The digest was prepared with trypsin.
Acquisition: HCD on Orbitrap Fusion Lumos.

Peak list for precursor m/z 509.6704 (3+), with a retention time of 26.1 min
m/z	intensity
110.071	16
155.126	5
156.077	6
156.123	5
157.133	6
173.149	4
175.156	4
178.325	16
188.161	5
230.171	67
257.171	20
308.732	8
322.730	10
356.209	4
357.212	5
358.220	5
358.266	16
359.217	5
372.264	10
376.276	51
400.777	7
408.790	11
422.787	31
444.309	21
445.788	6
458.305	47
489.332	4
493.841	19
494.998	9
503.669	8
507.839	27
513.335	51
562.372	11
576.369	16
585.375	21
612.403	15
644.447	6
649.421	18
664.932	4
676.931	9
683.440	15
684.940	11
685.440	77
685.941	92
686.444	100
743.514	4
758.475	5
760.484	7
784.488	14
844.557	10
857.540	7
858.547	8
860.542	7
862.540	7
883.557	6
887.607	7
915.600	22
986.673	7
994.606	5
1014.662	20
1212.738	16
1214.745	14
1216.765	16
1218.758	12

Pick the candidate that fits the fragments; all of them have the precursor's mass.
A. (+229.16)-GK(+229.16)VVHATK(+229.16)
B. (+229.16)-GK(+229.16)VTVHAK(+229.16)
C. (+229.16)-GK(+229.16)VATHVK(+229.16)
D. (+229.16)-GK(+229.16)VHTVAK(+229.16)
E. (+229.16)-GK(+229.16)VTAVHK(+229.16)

Option: E; peptide: (+229.16)-GK(+229.16)VTAVHK(+229.16). Matches (b and y ions) = 8 for A, 11 for B, 11 for C, 8 for D and 17 for E.

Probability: 99%
Fragment ions:
376.276  y1+ +K(+229.16)
513.335  y2+ +H
257.171  y2++
612.403  y3+ +V
683.440  y4+ +A
784.488  y5+ +T
883.557  y6+ +V
644.447  b2+ +(+229.16)-GK(+229.16)
322.730  b2++
743.514  b3+ +V
372.264  b3++
422.787  b4++ +T
915.600  b5+ +A
458.305  b5++
1014.662  b6+ +V
507.839  b6++
576.369  b7++ +H
358.266  y1-H2O+
887.607  a5+
986.673  a6+
503.669  precursor-H2O+++
110.071  imm. H
230.171  intact tag